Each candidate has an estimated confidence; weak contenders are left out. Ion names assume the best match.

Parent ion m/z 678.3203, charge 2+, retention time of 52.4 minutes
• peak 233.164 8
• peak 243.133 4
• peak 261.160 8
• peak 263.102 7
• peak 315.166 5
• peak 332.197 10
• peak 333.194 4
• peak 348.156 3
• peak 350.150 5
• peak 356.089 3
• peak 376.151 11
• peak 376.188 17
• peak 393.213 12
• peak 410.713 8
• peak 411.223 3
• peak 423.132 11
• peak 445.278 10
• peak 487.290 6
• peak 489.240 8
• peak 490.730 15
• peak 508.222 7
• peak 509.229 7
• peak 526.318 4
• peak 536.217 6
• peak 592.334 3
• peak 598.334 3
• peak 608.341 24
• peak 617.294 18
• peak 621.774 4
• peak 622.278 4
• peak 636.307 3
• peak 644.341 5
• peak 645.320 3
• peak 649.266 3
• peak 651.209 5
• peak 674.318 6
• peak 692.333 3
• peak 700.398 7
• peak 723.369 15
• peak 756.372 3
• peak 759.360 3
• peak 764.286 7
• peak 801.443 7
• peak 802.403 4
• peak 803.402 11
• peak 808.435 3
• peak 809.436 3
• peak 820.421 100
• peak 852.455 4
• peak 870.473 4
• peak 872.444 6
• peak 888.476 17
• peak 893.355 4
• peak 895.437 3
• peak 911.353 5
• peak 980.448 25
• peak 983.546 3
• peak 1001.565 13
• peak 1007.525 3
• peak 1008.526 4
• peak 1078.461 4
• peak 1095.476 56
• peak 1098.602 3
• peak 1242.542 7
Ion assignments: y(7) (820.42); y(9) (1095.48); y(8) (980.45); y(5) (608.34); internal PDYLQ (617.29); b(3) (376.19); y(6) (723.37); y(8)^2 (490.73); internal PDY (376.15); y(7)-17 (803.40); internal FDC(+57.02) (423.13); y(4) (445.28); y(3) (332.20); a(2) (233.16); b(2) (261.16); y(7)^2 (410.71); y(10) (1242.54); internal FD (263.10); a(4) (508.22); internal PDYLQG (674.32); b(4) (536.22); y(3)-17 (315.17); b(7) (911.35); y(10)^2 isotope (622.28); b(7)-18 (893.36); y(9)-17 (1078.46); y(7)-18 (802.40); y(10)^2 (621.77)
Plausible peptides:
- LFDC(+57.02)PDYLQGK, probability 0.99
PTMs: carbamidomethylation on C4
Monoisotopic mass: 1354.6227 Da
Precursor error: +2.4 ppm
Intensity explained: 69%
Measured neutral mass: 1354.626 Da
Stretches of unproven order: Q9-K11

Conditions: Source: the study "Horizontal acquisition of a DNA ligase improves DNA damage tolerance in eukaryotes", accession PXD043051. organism=Adineta vaga. Experimental condition: material: whole animal soluble protein extract. Cleaved with trypsin. Instrument used: timsTOF Pro.